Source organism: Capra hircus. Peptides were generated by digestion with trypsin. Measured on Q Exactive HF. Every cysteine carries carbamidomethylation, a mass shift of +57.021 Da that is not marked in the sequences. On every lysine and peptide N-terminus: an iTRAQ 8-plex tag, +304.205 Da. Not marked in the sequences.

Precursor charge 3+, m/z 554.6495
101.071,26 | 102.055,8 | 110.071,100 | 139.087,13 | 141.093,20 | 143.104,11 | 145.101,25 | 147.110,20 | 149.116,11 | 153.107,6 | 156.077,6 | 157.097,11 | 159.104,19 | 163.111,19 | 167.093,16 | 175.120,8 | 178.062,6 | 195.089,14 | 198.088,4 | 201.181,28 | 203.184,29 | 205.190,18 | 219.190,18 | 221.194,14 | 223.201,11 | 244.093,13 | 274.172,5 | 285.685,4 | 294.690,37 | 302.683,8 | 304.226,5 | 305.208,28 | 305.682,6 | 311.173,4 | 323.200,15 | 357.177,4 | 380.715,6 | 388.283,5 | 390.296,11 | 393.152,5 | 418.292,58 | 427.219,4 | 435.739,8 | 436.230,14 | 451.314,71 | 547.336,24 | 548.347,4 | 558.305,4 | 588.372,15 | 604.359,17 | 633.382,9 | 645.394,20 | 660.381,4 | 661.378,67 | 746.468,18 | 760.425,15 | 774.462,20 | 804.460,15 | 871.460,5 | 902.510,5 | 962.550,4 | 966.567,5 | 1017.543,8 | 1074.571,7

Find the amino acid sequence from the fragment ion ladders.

Precursor m/z = 554.6495, charge = 3+, neutral mass = 1660.927 Da.

The y ladder begins at 19.018 (water plus a proton) and is read from the C-terminus:
y1 451.314: +432.296 = K(+304.21)
y2 588.372: +137.058 = H
y3 645.394: +57.022 = G
y4 760.425: +115.031 = D
Taking the last y ion from MH+ leaves 901.51 = a gap that this step does not resolve

b ladder as read from the N-terminus, with a proton (1.007) as the base:
b1 418.292: +417.285 = L/I with the terminal +304.21
b2 547.336: +129.044 = E
b3 604.359: +57.023 = G
b4 661.378: +57.019 = G
b5 774.462: +113.084 = L/I
b6 902.510: +128.048 = Q
b7 1017.543: +115.033 = D
b8 1074.571: +57.028 = G
From the final b ion to the whole peptide (MH+ minus water): 569.35 = a gap, perhaps H + K(+304.21)

Peptide: IEGGLQDGHK | calculated mass: 1660.936 Da. The masses do not tell L from I, so that choice is not read from the ladders.

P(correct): 0.99
Peak assignments: y1 = 451.314 | y2 = 588.372 | y2++ = 294.690 | y3 = 645.394 | y3++ = 323.200 | y4 = 760.425 | y4++ = 380.715 | y8++ = 558.305 | b1 = 418.292 | b2 = 547.336 | b3 = 604.359 | b4 = 661.378 | b5 = 774.462 | b6 = 902.510 | b7 = 1017.543 | b8 = 1074.571 | y5-NH3 = 871.460 | y5-H2O++ = 435.739 | y5-NH3++ = 436.230 | a1 = 390.296 | a4 = 633.382 | a5 = 746.468 | int. QD = 244.093 | int. LQD = 357.177 | imm. Q = 101.071 | imm. E = 102.055 | imm. H = 110.071 | tag ion = 305.208